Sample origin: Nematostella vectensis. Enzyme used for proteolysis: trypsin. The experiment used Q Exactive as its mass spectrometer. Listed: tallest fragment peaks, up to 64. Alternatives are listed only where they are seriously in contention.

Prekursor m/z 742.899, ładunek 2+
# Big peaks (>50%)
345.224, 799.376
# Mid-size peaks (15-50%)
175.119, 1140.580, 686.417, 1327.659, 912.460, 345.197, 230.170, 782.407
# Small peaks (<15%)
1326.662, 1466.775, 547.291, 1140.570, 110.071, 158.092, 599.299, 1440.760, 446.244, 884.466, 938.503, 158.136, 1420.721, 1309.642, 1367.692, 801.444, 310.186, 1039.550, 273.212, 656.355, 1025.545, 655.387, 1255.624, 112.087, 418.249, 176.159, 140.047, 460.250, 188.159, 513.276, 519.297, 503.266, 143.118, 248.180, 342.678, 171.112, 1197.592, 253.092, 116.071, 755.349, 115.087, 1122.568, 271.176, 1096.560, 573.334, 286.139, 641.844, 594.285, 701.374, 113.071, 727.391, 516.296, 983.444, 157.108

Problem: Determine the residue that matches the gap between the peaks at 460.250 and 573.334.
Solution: It works out to 113.084, which fits leucine or isoleucine (L/I) (residue mass 113.084).

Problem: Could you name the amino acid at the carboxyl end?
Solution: Arginine (R).

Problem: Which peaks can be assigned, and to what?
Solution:
y1 175.119
y3 345.224
y4 460.250
y5 573.334
y6 686.417
y7 801.444
y8 938.503
y9 1039.550
b1 345.197
b2 446.244
b3 547.291
b5 799.376
b6 912.460
b7 1025.545
b7^2 513.276
b8 1140.570
b9 1197.592
b9^2 599.299
y1-H2O 157.108
y1-NH3 158.092
y2-NH3 271.176
b8-H2O 1122.568
a2 418.249
a3 519.297
a6 884.466
internal GL-CO 143.118
internal GL 171.112
internal HD 253.092
internal LDG 286.139
imm(H) 110.071
imm(R-NH3) 112.087
cleaved tag 230.170

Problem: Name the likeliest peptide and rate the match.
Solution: (tmt)-DTTHDLLDGLR
Confidence: almost certain, 99%